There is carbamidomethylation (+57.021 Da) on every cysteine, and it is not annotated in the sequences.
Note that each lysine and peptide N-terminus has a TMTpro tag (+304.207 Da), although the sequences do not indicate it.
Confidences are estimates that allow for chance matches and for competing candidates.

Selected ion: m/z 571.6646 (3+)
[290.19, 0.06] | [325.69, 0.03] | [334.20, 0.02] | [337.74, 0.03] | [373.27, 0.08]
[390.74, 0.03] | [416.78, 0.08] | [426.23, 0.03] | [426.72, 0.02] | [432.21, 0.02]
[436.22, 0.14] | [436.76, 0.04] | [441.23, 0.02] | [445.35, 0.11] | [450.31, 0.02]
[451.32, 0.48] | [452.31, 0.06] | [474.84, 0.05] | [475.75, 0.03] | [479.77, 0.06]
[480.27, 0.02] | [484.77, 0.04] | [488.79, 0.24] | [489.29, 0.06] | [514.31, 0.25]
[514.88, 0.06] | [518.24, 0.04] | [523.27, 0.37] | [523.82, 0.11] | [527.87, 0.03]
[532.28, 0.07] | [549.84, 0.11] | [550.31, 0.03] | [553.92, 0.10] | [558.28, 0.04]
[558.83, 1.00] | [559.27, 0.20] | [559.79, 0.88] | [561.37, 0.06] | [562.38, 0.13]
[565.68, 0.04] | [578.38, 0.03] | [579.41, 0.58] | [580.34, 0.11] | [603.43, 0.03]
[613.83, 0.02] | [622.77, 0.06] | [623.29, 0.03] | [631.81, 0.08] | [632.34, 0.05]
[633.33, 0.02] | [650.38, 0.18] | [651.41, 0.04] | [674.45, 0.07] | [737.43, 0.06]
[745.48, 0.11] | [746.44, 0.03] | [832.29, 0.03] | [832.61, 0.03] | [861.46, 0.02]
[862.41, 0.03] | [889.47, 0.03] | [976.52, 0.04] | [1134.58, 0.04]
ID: GQLAASGSSAQK (almost certain)
Mods: only the fixed ones
Elemental formula: C60[13C]14H127N17[15N]4O24
Calculated monoisotopic mass: 1711.9714 Da
Error: +0.3 ppm
Cleavages seen: 9 of 11
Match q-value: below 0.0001
Observed mass: 1711.972 Da
Fragment assignments: 451.32 [y_1]; 579.41 [y_2]; 290.19 [y_2++]; 650.38 [y_3]; 325.69 [y_3++]; 737.43 [y_4]; 441.23 [y_6++]; 484.77 [y_7++]; 603.43 [b_3]; 674.45 [b_4]; 745.48 [b_5]; 373.27 [b_5++]; 832.61 [b_6]; 416.78 [b_6++]; 889.47 [b_7]; 445.35 [b_7++]; 976.52 [b_8]; 488.79 [b_8++]; 532.28 [b_9++]; 1134.58 [b_10]; 631.81 [b_11++]; 561.37 [y_2-H2O]; 562.38 [y_2-NH3]; 436.22 [b_7-H2O++]; 523.27 [b_9-H2O++]; 558.83 [b_10-H2O++]; 334.20 [a_1]; 452.31 [y_1 13C]; 580.34 [y_2 13C]; 651.41 [y_3 13C]; 746.44 [b_5 13C]

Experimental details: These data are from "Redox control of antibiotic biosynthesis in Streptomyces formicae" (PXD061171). The sample was taken from Streptomyces formicae. Experimental condition: material: whole-cell biomass; medium: SFM agar; time: 5 days growth. The digestion used trypsin. MS instrument: Orbitrap Eclipse | fragmentation: CID. Fragment masses are of low resolution, good to about 0.5 m/z.